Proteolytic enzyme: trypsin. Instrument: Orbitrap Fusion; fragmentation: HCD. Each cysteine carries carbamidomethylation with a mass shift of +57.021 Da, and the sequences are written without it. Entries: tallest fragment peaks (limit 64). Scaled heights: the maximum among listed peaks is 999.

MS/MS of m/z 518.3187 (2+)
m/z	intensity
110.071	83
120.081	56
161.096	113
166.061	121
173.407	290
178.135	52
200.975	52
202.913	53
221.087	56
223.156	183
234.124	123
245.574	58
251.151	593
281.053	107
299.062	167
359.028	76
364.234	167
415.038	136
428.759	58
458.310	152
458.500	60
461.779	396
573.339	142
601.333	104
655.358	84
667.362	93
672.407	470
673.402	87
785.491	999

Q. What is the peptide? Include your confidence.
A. LHIVDGLLR [0.99]

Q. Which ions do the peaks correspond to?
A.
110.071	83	immonium H
120.081	56	n/a
161.096	113	n/a
166.061	121	n/a
173.407	290	n/a
178.135	52	n/a
200.975	52	n/a
202.913	53	n/a
221.087	56	n/a
223.156	183	a2
234.124	123	n/a
245.574	58	n/a
251.151	593	b2
281.053	107	n/a
299.062	167	n/a
359.028	76	n/a
364.234	167	b3
415.038	136	n/a
428.759	58	n/a
458.310	152	y4
458.500	60	n/a
461.779	396	y8++
573.339	142	y5
601.333	104	n/a
655.358	84	n/a
667.362	93	n/a
672.407	470	y6
673.402	87	n/a
785.491	999	y7

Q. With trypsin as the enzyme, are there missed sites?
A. There are none.

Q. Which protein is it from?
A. DNA topoisomerase (ATP-hydrolyzing) (gyrA, A0A0D8FTI6), residues 381 to 389.

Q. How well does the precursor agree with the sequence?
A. The error is -0.8 ppm relative to the theoretical m/z of 518.3191.